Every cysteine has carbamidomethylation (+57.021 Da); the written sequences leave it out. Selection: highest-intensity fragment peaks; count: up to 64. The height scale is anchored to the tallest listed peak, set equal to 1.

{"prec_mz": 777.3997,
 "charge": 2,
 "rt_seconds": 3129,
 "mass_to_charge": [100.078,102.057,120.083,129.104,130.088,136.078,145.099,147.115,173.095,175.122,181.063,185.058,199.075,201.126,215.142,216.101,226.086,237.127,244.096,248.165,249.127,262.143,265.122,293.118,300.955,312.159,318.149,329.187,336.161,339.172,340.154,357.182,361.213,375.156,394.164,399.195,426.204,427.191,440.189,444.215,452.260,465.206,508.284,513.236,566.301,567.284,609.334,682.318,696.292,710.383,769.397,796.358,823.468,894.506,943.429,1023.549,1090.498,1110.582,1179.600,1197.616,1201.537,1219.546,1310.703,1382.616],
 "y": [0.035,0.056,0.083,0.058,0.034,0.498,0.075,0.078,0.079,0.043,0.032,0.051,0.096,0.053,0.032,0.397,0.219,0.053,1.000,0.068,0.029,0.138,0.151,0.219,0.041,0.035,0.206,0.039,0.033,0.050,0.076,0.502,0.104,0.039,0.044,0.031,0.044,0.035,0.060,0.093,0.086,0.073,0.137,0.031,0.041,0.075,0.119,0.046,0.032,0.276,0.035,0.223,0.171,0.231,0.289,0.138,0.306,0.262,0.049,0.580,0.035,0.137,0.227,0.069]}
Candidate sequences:
* NELSSEAITTFVDK: 0.99
Monoisotopic mass: 1552.7621 Da
Mass error: +14.7 ppm
Share of listed intensity explained: 62%
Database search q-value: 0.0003
Source protein: phosphoenolpyruvate--glycerone phosphotransferase (dhaL, A0A1D2KTQ8)
Location: 141-154
Observed mass: 1552.785 Da
Residues whose order the peaks leave open: N1-E2
Peak assignments: b2 at 244.10, y11 at 1197.62, b3 at 357.18, a2 at 216.10, y6 at 710.38, y10 at 1110.58, y8 at 894.51, y12 at 1310.70, b2-H2O at 226.09, y7 at 823.47, y2 at 262.14, y9 at 1023.55, y4 at 508.28, y5 at 609.33, y3 at 361.21, b4 at 444.22, imm. F at 120.08, y1 at 147.12, b3-NH3 at 340.15, y1-H2O at 129.10, imm. E at 102.06, int LS at 201.13, b3-H2O at 339.17, y11-H2O at 1179.60, b4-H2O at 426.20, a3 at 329.19, int SSEA at 375.16, b4-NH3 at 427.19, y1-NH3 at 130.09, int IT at 215.14, b5-H2O at 513.24, int TF at 249.13

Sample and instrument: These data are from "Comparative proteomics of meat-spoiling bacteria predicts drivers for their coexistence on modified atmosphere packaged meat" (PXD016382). Conditions of this sample: material: bacterial cells; medium: meat simulation medium; time: exponential growth phase. For digestion, trypsin was used. Peptides were fragmented with HCD and the spectra were recorded on Q Exactive HF-X.